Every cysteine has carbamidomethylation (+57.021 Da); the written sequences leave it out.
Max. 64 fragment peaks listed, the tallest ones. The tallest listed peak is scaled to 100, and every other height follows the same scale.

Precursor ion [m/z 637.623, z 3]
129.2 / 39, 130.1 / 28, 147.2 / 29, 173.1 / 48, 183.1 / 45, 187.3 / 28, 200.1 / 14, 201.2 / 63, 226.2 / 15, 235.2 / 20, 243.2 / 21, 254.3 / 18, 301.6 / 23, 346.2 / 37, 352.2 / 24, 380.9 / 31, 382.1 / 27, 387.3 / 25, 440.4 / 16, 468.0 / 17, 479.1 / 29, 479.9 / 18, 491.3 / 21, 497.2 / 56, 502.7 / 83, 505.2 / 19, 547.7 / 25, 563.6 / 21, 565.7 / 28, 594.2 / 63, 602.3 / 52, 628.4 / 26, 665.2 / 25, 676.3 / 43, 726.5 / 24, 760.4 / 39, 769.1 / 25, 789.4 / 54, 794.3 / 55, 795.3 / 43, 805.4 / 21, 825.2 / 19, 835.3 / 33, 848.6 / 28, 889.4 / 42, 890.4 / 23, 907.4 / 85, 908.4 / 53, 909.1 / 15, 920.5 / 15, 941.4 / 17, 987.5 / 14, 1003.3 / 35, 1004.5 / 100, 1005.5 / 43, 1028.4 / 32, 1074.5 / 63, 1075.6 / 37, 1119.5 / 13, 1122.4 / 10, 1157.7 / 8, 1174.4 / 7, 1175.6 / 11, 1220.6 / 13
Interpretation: HPFDPPSEPLNCCVNK - confident, 99%
Bonds covered: 6 of 15 | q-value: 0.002 | Source protein: Titin isoform X1 (ttn.2, A0AC58GHF7) | Position in protein: 17784-17799 | Neutral mass: 1909.847 Da
Peak labels: y8 or b9 at 1004.5, y7 or b8 at 907.4, y8(2+) or b9(2+) at 502.7, b5 at 594.2, b4 at 497.2, y6 at 794.3, y7-H2O or b8-H2O at 889.4, y1-H2O at 129.2, b6(2+) at 346.2, y1 at 147.2, b4-H2O at 479.1, y2-H2O at 243.2, b2 at 235.2, y8-NH3 at 987.5, y10 at 1220.6

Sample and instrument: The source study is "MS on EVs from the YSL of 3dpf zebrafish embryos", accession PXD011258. Taxonomy: Danio rerio. Conditions of this sample: material: extracellular vesicles. The digestion used trypsin. Spectra were recorded on LTQ Orbitrap using HCD fragmentation. Low-resolution MS/MS; allow 0.5 m/z on fragment masses.